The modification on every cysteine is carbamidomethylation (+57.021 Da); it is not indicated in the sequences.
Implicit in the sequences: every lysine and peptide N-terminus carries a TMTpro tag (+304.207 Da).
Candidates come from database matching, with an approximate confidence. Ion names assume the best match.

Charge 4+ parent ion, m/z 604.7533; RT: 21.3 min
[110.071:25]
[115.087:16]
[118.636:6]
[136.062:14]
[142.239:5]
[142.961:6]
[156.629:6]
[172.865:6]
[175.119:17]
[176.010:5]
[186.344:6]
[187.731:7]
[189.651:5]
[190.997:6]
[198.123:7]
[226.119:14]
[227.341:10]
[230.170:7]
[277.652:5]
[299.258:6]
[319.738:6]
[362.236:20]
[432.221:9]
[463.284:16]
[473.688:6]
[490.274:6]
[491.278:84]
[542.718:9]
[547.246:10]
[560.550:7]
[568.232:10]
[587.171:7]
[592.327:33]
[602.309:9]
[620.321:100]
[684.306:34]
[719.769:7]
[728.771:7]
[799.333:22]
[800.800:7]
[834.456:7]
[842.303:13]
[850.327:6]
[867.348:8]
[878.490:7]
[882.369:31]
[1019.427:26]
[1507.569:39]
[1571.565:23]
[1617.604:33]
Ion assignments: imm(H) at 110.07, y1 at 175.12, int PQ-CO at 198.12, int PQ at 226.12, b1 at 362.24, y3 at 432.22, a2 at 463.28, y7²⁺ at 473.69, b2 at 491.28, y4 at 547.25, a3 at 592.33, b3-H2O at 602.31, b3 at 620.32, y5 at 684.31, y11-H2O²⁺ at 719.77, y11²⁺ at 728.77, y6 at 799.33, y7-CH4SO at 882.37, y8-CH4SO at 1019.43, y12-CH4SO at 1507.57, y12 at 1571.57
Peptide call: GEEPQDEEDHM[+15.9949]DHDQER [99%]
Elemental formula: C89[13C]7H143N27[15N]2O42S
Intensity explained: 69%
Taxon: Rattus norvegicus

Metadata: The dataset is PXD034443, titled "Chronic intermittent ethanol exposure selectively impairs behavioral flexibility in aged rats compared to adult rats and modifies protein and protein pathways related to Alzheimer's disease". The biological source of the sample is Rattus norvegicus. Conditions of this sample: material: hippocampus; time: young adult (8 weeks old at start); tmt mix: ethanol gavage and water gavage rats; fraction: 8. The proteins underwent trypsin digestion. The measurements were made on Q Exactive HF.